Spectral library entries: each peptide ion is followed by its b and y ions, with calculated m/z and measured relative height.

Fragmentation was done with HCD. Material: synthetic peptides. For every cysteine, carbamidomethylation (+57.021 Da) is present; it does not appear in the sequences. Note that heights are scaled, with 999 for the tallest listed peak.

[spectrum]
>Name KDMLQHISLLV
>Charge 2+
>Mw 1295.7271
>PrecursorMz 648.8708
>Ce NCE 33
       m/e  Rel. Int.      label
--------------------------------
   118.086        999         y1
   477.247        733      b8^2+
   590.331        670     b10^2+
   533.789        639      b9^2+
   231.170        517         y2
   433.731        306      b7^2+
  1179.655        203        b10
   753.371        191         b6
   953.487        175         b8

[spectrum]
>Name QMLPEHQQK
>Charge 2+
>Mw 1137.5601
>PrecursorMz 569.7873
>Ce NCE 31
       m/e  Rel. Int.      label
--------------------------------
   766.384        999         y6
   383.696        523      y6^2+
   879.468        282         y7
   260.106        273         b2
   373.190        184         b3
   540.289        170         y4
   440.238        112      y7^2+
   147.113         97         y1
   669.331         73         y5
   403.230         31         y3
   275.171         26         y2
  1010.509         26         y8
   864.403         19         b7

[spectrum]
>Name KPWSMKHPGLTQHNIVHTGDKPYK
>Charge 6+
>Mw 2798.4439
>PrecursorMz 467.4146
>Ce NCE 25
       m/e  Rel. Int.      label
--------------------------------
   464.580        999     b12^3+
   448.234        152      b7^2+
   636.341        109     y11^2+
   404.714        107      y7^2+
   473.243         98      y8^2+
   470.249         97     y12^3+
   635.671         72     y17^3+
   548.281         68     b14^3+
   147.113         60         y1
   579.319         55     y10^2+
   525.271         54      b9^2+
   585.975         54     b15^3+
   630.307         53         b5
   522.777         45      y9^2+
   758.402         37         b6
   204.118         34      y3^2+
   808.420         29         y7
   510.266         28     b13^3+
   546.618         25     y14^3+
   226.155         24         b2
   268.166         17      y4^2+
   310.176         17         y2
   270.145         13      y7^3+

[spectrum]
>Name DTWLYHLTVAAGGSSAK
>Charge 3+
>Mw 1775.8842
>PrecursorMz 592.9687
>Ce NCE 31
       m/e  Rel. Int.      label
--------------------------------
   506.257        999         y6
   577.294        888         y7
   648.331        878         y8
   780.912        861     y15^2+
   848.447        447        y10
   217.082        373         b2
   631.330        349     y13^2+
   549.799        337     y12^2+
   961.531        325        y11
   747.400        295         y9
   687.872        244     y14^2+
  1030.499        210         b8
   147.113        179         y1
   403.161        158         b3
   449.235        152         y5
   289.151        126      y7^2+
   816.367        122         b6
   780.378        116     b15^2+
  1098.590        106        y12
   929.452         56         b7
   516.245         41         b4
   218.150         32         y2

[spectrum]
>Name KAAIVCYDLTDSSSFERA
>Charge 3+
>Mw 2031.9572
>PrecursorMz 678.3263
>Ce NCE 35
       m/e  Rel. Int.      label
--------------------------------
   783.363        999         y7
   921.450        969         b8
   898.390        954         y8
   696.331        827         y6
   609.299        821         y5
   483.329        709         b5
   999.438        562         y9
   522.267        537         y4
   643.360        486         b6
   384.261        485         b4
   246.156        313         y2
  1034.534        288         b9
   375.199        205         y3
   200.139        176         b2
   271.176        145         b3
   806.423        133         b7
   568.294        117     b10^2+
  1112.522         86        y10
   461.229         74      b8^2+
   322.183         66      b6^2+

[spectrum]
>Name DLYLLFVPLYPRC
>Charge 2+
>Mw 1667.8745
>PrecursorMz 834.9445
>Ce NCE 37
       m/e  Rel. Int.      label
--------------------------------
   805.403        999         y6
   392.182        501         b3
  1051.539        474         y8
   229.118        357         b2
   904.471        326         y7
  1164.623        247         y9
   432.202        193         y3
   505.266        184         b4
   595.266         63         y4

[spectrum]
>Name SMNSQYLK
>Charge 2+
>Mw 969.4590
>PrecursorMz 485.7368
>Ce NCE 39
       m/e  Rel. Int.      label
--------------------------------
   147.113        999         y1
   752.394        895         y6
   423.260        842         y3
   260.197        717         y2
   638.351        546         y5
   219.080        393         b2
   551.319        140         y4
   333.123         98         b3
   883.434         47         y7
   420.155         35         b4

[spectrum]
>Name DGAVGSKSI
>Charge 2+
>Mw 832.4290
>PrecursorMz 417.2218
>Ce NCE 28
       m/e  Rel. Int.      label
--------------------------------
   173.056        999         b2
   244.093        955         b3
   491.282        715         y5
   590.351        326         y6
   347.229        153         y3
   434.261         76         y4
   295.679         58      y6^2+
   219.134         47         y2
   132.102         46         y1
   343.161         39         b4
   702.342         37         b8
   661.388         34         y7
   718.409         11         y8
   615.310          9         b7

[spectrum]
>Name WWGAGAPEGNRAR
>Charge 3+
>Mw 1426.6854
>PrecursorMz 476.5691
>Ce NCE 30
       m/e  Rel. Int.      label
--------------------------------
   528.271        999     y11^2+
   621.310        302     y12^2+
   400.212        128      y7^2+
   499.760        109     y10^2+
   464.241         99      y9^2+
   175.119         55         y1
   287.164         43      y5^2+
   799.417         42         y7
   435.731         22      y8^2+
   373.166         20         b2
   573.322         17         y5
   246.156          8         y2

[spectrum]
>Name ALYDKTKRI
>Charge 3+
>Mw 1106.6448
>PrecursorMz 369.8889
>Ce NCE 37
       m/e  Rel. Int.      label
--------------------------------
   517.346        999         y4
   645.441        557         y5
   760.468        507         y6
   416.298        309         y3
   380.737        210      y6^2+
   323.224        201      y5^2+
   462.269        152      y7^2+
   288.203        133         y2
   185.128         94         b2
   923.531         71         y7
   518.811         10      y8^2+
   259.176          9      y4^2+
   132.102          8         y1

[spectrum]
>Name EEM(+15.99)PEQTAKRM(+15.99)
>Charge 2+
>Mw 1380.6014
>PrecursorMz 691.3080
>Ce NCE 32
       m/e  Rel. Int.      label
--------------------------------
   976.488        999         y8
   488.748        658      y8^2+
   562.265        328      y9^2+
   406.128        305         b3
   622.334        241         y5
   259.092        216         b2
   750.393        193         y6
   521.286        114         y4
   322.154        114         y2
   879.435         80         y7
   608.785         48     b10^2+
   166.053         46         y1

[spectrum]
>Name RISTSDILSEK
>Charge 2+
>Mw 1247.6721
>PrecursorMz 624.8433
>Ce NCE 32
       m/e  Rel. Int.      label
--------------------------------
   660.331        999         b6
   773.415        592         b7
   363.187        555         y3
   147.113        407         y1
   886.499        391         b8
  1102.574        240        b10
   589.356        210         y5
   276.155        204         y2
   973.531        203         b9
   476.271        151         y4
   387.211         59      b7^2+
   487.269         50      b9^2+
   458.272         38         b4
   443.753         34      b8^2+
   545.304         26         b5
   979.494         25         y9
  1092.578         25        y10
   330.669         24      b6^2+
   270.192         14         b2
   357.224         14         b3
   791.415         13         y7
   704.383         12         y6
   892.462          9         y8
   551.791          8     b10^2+

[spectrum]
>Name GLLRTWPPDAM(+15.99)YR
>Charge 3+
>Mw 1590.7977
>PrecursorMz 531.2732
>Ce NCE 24
       m/e  Rel. Int.      label
--------------------------------
   433.197        999      y7^2+
   768.334        959         y6
   727.425        877         b6
   412.742        336      b7^2+
   711.353        172     y11^2+
   671.282        172         y5
   865.387        154         y7
   556.255        100         y4
   364.216         91      b6^2+
   175.119         75         y1
   384.671         72      y6^2+
   171.113         63         b2
   541.346         38         b5
   654.811         34     y10^2+
   461.269         33      b8^2+
   338.182         31         y2
   518.782         27      b9^2+
   485.218         27         y3
   284.197         25         b3
   440.298         24         b4